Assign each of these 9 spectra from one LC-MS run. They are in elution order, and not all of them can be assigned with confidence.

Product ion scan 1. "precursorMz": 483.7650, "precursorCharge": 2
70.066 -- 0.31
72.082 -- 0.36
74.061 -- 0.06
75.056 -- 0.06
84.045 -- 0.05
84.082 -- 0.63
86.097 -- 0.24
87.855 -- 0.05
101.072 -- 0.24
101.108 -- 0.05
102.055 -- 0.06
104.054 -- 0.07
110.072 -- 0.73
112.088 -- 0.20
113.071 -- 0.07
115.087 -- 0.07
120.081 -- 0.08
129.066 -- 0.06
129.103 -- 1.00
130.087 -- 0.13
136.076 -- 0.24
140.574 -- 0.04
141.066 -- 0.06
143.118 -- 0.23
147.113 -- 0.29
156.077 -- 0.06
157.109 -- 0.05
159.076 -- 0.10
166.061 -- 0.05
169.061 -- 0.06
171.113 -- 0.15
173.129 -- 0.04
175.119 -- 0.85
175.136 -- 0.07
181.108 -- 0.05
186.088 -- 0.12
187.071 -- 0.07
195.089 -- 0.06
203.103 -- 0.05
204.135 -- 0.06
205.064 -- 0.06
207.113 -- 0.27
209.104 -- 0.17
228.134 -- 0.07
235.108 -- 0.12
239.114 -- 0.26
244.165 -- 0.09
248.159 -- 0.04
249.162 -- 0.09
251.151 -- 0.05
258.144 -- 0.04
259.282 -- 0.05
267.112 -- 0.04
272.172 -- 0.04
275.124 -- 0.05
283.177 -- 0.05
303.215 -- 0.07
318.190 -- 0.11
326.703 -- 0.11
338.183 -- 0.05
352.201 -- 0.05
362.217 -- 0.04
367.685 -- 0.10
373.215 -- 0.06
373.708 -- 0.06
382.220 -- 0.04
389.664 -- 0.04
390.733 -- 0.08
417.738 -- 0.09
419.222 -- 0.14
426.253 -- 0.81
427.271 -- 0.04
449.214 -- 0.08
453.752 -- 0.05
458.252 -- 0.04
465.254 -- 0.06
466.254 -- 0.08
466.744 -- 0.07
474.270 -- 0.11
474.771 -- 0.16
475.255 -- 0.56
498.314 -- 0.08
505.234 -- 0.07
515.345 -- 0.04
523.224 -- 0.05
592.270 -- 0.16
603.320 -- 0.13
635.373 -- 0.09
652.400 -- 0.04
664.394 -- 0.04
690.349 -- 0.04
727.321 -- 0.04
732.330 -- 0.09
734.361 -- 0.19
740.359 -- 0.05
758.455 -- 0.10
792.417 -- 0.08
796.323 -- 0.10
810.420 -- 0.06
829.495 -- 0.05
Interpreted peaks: -
Best match: unassigned

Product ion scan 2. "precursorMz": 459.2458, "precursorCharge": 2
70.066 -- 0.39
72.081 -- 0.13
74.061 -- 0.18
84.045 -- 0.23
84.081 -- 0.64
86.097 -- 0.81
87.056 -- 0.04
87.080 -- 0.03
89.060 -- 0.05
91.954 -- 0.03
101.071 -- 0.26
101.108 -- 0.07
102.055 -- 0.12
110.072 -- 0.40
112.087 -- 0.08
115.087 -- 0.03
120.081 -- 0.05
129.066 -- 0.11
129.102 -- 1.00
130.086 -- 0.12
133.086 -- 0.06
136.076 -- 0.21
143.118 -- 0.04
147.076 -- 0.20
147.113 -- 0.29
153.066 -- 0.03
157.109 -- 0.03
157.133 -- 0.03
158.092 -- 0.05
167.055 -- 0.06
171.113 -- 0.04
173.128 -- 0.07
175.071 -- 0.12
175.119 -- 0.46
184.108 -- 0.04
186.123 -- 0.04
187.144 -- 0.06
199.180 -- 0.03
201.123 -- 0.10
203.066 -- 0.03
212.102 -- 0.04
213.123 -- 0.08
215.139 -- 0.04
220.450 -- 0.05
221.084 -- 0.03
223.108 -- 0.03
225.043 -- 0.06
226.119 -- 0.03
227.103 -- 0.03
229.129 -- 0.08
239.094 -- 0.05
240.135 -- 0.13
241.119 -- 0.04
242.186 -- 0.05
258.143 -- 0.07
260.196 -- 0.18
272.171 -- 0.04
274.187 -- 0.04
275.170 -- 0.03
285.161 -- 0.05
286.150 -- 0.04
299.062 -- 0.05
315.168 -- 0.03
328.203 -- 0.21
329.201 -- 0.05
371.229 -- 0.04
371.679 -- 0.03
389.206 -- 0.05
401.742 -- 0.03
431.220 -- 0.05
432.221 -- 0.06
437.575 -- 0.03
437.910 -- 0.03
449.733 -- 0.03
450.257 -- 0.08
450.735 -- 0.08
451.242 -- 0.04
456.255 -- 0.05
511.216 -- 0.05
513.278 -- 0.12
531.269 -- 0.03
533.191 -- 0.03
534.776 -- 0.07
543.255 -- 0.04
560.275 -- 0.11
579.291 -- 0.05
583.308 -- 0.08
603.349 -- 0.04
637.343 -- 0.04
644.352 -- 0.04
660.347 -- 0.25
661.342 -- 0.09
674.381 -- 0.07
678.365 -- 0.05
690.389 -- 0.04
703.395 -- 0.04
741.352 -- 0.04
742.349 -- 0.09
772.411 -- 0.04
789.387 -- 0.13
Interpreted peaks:
84.08: imm(K-NH3)
175.12: y1
70.07: imm(P)
660.35: y6
84.05: imm(E-H2O)
240.14: b2-H2O
789.39: y7
102.06: imm(E)
513.28: y5
450.74: precursor-NH3²⁺
112.09: imm(R-NH3)
258.14: b2
101.11: a1
456.26: y4
158.09: y1-NH3
120.08: imm(F)
241.12: b2-NH3
157.11: y1-H2O
223.11: b4-NH3²⁺
Best match: KEFGPPSR (0.90)

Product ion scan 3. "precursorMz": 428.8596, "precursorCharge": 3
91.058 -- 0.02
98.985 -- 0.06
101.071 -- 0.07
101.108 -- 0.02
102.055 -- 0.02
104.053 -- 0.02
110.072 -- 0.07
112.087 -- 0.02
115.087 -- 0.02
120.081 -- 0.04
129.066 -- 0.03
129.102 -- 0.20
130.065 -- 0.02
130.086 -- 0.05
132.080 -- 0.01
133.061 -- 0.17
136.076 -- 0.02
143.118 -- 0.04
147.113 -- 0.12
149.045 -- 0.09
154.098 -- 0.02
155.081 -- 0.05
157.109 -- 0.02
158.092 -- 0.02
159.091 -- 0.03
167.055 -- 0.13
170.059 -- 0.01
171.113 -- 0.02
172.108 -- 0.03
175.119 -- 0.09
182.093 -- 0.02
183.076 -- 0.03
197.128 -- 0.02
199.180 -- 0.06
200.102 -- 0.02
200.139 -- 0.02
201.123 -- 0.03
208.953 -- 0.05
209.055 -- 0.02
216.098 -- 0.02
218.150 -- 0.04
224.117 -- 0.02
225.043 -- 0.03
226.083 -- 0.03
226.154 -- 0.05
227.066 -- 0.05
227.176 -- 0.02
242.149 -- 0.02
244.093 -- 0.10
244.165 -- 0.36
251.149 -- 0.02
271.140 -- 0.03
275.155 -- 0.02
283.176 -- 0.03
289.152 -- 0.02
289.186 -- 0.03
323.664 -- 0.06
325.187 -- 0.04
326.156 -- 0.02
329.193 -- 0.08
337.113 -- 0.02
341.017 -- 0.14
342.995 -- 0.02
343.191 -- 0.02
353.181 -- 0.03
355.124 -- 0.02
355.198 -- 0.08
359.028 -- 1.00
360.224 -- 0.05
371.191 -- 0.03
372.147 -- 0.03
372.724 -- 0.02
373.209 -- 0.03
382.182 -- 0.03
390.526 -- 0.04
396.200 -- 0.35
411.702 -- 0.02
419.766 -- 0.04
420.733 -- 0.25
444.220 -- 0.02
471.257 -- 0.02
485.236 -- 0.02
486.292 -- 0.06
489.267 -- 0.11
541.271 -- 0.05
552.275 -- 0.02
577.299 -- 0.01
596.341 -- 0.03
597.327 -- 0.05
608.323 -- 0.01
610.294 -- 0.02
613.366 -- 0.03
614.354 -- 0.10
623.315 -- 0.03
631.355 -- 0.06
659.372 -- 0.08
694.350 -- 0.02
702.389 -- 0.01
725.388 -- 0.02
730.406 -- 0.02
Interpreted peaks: -
Best match: no reliable match

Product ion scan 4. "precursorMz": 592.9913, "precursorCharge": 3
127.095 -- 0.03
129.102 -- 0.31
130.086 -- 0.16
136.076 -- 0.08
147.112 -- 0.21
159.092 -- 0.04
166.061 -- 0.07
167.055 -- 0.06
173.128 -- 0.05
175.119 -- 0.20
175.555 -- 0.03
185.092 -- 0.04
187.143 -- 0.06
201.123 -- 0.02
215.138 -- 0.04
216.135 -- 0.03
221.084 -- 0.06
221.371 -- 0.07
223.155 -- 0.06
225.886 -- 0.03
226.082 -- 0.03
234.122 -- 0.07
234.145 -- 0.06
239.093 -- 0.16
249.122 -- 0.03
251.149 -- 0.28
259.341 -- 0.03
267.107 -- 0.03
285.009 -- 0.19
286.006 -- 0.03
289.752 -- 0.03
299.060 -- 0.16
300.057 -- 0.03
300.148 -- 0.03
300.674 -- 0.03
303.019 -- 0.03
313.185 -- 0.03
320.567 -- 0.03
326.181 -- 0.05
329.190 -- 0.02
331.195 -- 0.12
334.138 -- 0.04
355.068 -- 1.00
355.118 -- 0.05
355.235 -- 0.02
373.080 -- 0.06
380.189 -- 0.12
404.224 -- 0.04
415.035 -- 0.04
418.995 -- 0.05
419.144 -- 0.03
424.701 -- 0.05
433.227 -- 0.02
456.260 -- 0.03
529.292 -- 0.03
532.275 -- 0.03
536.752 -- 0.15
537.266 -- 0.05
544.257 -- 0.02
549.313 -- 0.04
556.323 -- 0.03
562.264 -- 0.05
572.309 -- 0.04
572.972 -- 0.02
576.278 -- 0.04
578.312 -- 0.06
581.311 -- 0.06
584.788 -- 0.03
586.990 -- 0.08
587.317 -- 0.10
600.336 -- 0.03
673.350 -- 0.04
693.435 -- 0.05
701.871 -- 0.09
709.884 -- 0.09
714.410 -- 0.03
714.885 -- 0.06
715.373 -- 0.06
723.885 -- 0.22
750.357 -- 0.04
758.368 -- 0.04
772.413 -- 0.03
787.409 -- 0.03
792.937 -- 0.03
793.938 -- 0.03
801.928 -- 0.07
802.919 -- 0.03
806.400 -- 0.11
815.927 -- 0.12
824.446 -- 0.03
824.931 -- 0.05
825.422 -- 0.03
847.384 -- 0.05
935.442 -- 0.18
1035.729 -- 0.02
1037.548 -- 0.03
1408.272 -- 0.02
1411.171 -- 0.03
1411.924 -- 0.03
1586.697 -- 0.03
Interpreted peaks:
129.10: y1-H2O
723.89: b12²⁺
147.11: y1
130.09: y1-NH3
331.20: y3
815.93: b14²⁺
587.32: precursor-NH3³⁺
586.99: precursor-H2O³⁺
136.08: imm(Y)
801.93: y14-H2O²⁺
715.37: b12-NH3²⁺
714.89: b12-H2O²⁺
234.15: y2
532.28: y9²⁺
216.14: y2-H2O
313.19: y3-H2O
772.41: b13²⁺
714.41: b6
Best match: REILTTPNRYTTPSK (0.75)

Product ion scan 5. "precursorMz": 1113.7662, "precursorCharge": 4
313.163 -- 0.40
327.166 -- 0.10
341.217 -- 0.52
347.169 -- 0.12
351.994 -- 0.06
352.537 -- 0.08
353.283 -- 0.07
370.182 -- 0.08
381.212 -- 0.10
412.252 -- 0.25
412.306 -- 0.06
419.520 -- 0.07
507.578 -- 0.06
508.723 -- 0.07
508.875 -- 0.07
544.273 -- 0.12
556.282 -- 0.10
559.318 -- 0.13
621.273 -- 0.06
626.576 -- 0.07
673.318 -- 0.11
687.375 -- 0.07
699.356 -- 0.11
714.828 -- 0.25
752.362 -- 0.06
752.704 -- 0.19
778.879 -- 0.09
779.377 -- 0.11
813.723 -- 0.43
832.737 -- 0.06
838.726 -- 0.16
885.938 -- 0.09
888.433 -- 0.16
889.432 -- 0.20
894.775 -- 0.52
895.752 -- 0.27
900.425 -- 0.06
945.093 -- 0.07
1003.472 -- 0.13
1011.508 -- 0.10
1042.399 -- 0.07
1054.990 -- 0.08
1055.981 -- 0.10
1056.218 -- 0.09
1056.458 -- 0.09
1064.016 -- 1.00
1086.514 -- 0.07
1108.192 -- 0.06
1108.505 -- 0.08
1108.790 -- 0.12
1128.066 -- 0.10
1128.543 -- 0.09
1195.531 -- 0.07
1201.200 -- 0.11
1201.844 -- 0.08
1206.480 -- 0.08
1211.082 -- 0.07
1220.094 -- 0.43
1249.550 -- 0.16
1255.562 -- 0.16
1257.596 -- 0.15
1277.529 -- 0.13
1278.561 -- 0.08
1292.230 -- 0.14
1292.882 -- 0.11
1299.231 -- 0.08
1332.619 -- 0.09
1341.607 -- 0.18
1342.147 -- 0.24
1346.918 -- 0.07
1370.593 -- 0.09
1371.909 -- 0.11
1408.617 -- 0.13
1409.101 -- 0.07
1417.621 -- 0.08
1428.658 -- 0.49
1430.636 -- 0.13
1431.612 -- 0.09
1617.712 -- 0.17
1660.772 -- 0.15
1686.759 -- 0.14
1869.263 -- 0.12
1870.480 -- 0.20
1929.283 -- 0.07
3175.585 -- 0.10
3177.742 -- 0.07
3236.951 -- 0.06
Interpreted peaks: -
Best match: unassigned

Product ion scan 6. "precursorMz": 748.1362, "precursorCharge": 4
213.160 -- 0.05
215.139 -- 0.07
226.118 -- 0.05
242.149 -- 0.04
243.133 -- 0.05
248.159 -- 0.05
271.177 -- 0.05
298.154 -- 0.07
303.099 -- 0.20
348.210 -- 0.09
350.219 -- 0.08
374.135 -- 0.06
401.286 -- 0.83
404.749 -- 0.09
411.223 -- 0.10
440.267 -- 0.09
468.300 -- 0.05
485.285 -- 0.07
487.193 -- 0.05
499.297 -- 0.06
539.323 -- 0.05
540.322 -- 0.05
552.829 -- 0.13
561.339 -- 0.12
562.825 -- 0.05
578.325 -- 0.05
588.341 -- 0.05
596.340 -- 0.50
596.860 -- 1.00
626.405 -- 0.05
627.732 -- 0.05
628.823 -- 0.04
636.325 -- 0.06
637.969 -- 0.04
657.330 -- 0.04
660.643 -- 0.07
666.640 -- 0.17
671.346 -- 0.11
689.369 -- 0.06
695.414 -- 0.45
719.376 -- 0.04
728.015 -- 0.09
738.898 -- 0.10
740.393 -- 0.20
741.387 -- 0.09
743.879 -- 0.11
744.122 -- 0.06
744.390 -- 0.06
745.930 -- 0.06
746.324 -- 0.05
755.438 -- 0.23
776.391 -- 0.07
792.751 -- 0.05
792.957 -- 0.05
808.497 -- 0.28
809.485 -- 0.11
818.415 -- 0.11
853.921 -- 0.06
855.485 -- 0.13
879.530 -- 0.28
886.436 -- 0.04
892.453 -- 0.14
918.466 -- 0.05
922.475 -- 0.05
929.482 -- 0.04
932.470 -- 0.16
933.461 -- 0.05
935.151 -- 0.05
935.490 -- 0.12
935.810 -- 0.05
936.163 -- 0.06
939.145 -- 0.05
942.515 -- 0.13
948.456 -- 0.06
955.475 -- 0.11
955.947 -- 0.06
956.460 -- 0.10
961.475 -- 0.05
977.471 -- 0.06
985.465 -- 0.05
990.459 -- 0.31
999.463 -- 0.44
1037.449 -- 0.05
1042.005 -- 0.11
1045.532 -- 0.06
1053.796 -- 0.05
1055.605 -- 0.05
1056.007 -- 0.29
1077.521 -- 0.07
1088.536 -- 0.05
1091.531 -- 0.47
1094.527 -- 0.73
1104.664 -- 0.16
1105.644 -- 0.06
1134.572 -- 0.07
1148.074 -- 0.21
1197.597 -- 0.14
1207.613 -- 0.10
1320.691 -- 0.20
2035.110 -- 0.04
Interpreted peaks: -
Best match: not identified

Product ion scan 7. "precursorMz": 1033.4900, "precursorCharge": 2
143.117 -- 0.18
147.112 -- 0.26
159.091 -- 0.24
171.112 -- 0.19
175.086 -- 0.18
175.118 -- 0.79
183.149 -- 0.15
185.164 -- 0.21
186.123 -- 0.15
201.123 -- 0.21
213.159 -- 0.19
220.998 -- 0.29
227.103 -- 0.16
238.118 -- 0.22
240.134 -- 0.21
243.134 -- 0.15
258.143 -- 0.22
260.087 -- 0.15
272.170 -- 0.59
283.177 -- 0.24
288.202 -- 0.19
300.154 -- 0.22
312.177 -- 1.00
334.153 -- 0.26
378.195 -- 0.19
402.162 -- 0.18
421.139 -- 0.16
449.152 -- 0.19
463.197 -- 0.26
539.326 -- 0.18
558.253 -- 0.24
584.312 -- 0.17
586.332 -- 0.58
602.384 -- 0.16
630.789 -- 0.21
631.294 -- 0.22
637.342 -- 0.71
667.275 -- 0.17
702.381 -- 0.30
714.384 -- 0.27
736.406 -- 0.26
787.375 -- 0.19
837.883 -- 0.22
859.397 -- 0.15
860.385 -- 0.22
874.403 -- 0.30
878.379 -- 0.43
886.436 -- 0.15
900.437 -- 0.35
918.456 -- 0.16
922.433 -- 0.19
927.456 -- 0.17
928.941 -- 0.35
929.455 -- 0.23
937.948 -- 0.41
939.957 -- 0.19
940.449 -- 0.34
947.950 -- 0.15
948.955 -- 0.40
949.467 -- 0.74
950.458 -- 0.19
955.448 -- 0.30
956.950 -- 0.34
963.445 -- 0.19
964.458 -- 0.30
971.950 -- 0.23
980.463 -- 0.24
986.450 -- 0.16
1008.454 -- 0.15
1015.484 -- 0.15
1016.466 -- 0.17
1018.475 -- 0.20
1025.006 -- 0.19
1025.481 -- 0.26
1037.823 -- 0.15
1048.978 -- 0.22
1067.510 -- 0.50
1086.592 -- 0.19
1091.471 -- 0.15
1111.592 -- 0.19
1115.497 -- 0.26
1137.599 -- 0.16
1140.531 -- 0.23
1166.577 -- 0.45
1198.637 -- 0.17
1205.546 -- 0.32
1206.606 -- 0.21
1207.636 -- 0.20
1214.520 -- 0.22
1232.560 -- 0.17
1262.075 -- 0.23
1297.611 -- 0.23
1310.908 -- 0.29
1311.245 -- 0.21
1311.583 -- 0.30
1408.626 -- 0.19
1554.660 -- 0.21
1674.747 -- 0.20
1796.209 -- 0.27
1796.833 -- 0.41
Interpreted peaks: -
Best match: no confident match

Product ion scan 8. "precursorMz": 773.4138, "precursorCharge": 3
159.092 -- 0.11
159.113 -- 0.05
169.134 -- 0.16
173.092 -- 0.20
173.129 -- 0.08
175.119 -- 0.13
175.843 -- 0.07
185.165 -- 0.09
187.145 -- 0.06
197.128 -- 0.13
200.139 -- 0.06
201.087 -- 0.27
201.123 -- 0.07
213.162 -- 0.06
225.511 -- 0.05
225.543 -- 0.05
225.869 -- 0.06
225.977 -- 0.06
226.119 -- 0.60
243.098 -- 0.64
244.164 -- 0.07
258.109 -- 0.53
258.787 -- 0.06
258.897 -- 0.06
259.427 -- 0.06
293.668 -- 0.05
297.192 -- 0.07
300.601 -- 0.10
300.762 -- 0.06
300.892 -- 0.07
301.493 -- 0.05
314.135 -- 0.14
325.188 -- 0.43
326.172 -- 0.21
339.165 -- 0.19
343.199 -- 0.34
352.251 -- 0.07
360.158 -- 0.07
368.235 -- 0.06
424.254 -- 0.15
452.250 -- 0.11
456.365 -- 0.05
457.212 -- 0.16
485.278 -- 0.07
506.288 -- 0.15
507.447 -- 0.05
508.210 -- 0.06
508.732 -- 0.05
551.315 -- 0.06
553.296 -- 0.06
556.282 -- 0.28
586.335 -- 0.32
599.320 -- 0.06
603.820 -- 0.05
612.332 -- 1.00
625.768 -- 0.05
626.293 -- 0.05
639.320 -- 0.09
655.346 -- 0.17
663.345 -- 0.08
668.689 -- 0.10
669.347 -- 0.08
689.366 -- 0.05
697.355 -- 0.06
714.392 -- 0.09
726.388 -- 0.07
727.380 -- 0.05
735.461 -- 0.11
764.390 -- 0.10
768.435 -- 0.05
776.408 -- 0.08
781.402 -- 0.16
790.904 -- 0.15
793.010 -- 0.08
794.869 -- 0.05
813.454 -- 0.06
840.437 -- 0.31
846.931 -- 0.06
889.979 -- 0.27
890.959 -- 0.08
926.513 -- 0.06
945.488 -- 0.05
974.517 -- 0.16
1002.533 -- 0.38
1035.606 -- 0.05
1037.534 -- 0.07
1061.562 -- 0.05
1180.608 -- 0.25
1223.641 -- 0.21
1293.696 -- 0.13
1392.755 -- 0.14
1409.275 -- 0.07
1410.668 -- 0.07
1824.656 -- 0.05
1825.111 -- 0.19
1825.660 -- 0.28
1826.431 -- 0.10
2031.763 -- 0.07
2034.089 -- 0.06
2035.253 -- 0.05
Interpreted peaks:
258.11: b3
201.09: b2
1180.61: y11
173.09: a2
974.52: y18²⁺
1392.76: y13
1293.70: y12
735.46: y6
368.24: y6²⁺
553.30: y10-H2O²⁺
Best match: AEGIPVEMVVIGDDSAFTVLKK (0.85)

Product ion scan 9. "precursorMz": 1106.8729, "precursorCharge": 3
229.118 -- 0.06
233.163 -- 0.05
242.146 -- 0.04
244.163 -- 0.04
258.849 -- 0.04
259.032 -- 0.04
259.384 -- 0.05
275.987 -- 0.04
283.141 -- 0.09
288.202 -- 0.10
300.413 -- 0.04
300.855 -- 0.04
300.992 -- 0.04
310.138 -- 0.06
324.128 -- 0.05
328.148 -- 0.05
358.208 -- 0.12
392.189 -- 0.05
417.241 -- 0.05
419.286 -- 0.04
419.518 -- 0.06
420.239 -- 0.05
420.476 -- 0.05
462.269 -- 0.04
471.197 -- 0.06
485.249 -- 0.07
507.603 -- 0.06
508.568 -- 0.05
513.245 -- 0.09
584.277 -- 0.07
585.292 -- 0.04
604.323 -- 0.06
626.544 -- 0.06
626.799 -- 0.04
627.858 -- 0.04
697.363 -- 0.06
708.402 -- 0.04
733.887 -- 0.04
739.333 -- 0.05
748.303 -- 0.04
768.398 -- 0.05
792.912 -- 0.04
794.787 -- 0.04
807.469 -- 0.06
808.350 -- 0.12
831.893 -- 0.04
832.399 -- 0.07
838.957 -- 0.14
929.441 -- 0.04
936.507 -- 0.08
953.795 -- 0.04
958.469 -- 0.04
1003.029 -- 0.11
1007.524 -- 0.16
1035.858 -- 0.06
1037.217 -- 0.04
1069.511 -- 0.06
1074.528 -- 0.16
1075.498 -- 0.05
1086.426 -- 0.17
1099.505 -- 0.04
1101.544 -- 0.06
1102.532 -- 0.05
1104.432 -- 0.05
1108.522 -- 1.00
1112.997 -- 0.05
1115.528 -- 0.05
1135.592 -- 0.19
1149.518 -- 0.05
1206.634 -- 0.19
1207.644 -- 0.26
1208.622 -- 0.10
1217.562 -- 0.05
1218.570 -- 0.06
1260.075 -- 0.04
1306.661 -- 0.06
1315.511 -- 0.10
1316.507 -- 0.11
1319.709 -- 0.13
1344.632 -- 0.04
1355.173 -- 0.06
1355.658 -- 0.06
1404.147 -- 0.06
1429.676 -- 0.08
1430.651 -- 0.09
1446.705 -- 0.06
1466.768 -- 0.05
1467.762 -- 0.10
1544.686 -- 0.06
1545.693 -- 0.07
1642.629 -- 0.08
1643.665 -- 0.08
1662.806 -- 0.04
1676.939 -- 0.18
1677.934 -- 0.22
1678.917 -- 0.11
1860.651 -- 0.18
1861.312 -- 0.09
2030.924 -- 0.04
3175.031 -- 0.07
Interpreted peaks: -
Best match: no reliable match

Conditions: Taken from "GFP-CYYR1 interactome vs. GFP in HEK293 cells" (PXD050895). The sample material stems from Homo sapiens. GFP-Trap pull-down from transfected HEK293 lysates, on-bead trypsin/LysC digestion, C18 StageTip desalting; nanoLC (50 cm C18, 91 min gradient) on Q Exactive HF-X, data-dependent top-20 HCD, label-free quantification. The sample: strain: HEK293; material: cell lysate; extract: GFP-Trap affinity pull-down. Protein cleavage by trypsin. Instrument used: Q Exactive HF-X. Fragmentation used: HCD.